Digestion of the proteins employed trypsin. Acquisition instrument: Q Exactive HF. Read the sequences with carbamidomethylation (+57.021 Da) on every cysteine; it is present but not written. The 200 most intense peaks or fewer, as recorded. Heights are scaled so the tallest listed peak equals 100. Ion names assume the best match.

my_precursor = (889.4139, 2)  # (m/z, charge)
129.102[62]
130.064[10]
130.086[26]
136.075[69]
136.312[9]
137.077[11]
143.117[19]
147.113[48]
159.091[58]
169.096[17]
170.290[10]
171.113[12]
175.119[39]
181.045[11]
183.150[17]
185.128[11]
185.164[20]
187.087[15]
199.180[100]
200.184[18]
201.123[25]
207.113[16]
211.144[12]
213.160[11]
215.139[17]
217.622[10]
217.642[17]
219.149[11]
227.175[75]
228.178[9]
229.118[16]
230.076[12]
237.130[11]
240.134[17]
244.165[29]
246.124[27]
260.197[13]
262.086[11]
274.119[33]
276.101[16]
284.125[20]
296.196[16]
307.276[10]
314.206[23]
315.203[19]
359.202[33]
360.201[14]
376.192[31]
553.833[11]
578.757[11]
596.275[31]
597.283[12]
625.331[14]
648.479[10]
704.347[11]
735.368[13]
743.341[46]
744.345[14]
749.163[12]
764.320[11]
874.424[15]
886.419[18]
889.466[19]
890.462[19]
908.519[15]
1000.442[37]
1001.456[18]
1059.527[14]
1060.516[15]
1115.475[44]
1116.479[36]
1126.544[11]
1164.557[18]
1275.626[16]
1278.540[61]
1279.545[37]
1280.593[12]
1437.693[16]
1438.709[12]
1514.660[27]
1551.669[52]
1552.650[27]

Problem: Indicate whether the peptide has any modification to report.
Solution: Yes, the following: methylation on E8.

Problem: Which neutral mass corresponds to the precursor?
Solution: 1776.813 Da, obtained as 2 × (m/z − 1.00728).

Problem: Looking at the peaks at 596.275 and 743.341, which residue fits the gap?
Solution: The separation is 147.066, consistent with phenylalanine (F) at residue mass 147.068.

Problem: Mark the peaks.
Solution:
y1 175.119
y3 376.192
y5 596.275
y6 743.341
y7 886.419
y8 1000.442
y9 1115.475
y10 1278.540
y12 1551.669
b2 227.175
b3 314.206
b3-H2O 296.196
b7-H2O 874.424
b9-H2O 1164.557
a2 199.180
int IS 201.123
int DN 230.076
int SW-CO 246.124
int SW 274.119
imm(Y) 136.075
imm(W) 159.091
imm(Y) iso1 137.077
a2 iso1 200.184
b2 iso1 228.178
y5 iso1 597.283
y6 iso1 744.345
y9 iso1 1116.479
y10 iso1 1279.545

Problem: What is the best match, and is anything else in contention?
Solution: LISWYDNE[+14.0157]FGYSNR
Match confidence: 0.90
Close rivals: none found

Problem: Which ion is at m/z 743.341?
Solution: The ion observed at m/z 743.341 is y6. It represents the last 6 residues (FGYSNR), charge 1+.

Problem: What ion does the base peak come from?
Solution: At m/z 199.180 the ion is a2, which denotes the first 2 residues (LI), charge 1+, minus CO.